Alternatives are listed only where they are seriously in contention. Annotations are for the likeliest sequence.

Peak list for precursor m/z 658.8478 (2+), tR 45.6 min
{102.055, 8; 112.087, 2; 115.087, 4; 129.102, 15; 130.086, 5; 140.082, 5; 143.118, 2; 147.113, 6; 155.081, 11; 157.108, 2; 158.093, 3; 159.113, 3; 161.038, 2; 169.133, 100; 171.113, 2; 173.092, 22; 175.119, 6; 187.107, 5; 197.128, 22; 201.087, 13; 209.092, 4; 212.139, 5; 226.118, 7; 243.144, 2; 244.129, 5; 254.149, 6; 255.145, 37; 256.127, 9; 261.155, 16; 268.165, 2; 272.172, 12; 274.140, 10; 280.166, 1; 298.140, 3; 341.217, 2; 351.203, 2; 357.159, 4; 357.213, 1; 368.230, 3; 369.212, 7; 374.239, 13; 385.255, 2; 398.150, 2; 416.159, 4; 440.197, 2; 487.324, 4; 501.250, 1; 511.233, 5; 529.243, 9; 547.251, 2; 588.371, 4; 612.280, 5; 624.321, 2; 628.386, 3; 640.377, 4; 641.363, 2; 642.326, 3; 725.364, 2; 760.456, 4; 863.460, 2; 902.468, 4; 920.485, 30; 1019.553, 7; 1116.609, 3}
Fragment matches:
102.06	immonium E
129.10	y1-H2O
130.09	y1-NH3
147.11	y1
173.09	a2
201.09	b2
243.14	y2-H2O
244.13	y2-NH3
254.15	internal PVG
256.13	internal TAT-H2O
261.16	y2
274.14	internal TAT
298.14	b3
341.22	internal ILN
357.16	internal PVGC
357.21	y3-NH3
374.24	y3
487.32	y4
529.24	internal PVGCTA
588.37	y5
760.46	y7
863.46	y8
902.47	y9-H2O
920.49	y9
1019.55	y10
1116.61	y11
Ranking:
* AEPVGCTATILNK - 99%
PTMs: none; Monoisotopic mass: 1315.6806 Da; Precursor mass error: +0.3 ppm; Matched intensity: 42%; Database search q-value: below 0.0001; Neutral mass: 1315.681 Da; Order not fixed by the main ion series: A1-E2, T7-A8

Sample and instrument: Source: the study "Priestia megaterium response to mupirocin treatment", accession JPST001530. Derived from Priestia megaterium NBRC 15308 = ATCC 14581. Conditions of this sample: strain: NBRC 15308 (ATCC 14581). Digested with trypsin. Data were collected on Q Exactive.